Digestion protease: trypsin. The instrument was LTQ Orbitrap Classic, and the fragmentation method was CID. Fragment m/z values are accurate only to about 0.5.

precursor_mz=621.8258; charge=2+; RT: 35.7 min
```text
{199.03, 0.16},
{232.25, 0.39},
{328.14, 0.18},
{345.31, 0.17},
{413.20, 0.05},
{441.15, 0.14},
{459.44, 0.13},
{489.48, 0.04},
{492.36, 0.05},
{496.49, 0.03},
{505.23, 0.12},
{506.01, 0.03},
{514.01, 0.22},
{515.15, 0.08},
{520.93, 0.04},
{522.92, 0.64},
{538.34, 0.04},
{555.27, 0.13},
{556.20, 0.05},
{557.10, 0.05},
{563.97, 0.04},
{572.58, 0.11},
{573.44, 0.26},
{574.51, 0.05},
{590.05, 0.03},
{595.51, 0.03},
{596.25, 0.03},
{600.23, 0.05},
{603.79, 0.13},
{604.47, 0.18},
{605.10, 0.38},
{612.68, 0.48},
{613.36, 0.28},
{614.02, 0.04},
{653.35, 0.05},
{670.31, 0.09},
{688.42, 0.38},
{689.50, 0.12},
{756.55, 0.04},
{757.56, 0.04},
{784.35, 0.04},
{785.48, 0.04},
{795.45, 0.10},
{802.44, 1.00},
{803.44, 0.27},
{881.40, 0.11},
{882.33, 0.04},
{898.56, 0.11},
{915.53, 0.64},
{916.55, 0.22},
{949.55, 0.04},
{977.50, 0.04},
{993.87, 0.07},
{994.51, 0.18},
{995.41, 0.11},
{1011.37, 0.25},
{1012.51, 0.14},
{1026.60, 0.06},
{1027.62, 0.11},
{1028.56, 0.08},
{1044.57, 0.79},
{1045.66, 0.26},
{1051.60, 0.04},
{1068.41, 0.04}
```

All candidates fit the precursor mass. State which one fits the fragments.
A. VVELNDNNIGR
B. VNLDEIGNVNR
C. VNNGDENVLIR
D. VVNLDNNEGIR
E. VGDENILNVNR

A fits best. Number of matched b and y ions: 19 for A, 4 for B, 6 for C, 7 for D and 3 for E.

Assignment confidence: 99%
Fragment assignments:
  232.25 y2
  345.31 y3
  459.44 y4
  573.44 y5
  688.42 y6
  802.44 y7
  915.53 y8
  1044.57 y9
  522.92 y9++
  572.58 y10++
  199.03 b2
  328.14 b3
  441.15 b4
  555.27 b5
  670.31 b6
  898.56 b8
  1011.37 b9
  1068.41 b10
  785.48 y7-NH3
  1026.60 y9-H2O
  1027.62 y9-NH3
  514.01 y9-H2O++
  538.34 b5-NH3
  653.35 b6-NH3
  881.40 b8-NH3
  994.51 b9-NH3
  1051.60 b10-NH3
  413.20 a4
  756.55 a7
  612.68 precursor-H2O++
  556.20 b5 iso1
  574.51 y5 iso1
  689.50 y6 iso1
  803.44 y7 iso1
  882.33 b8-NH3 iso1
  916.55 y8 iso1
  995.41 b9-NH3 iso1
  1012.51 b9 iso1
  1028.56 y9-NH3 iso1
  1045.66 y9 iso1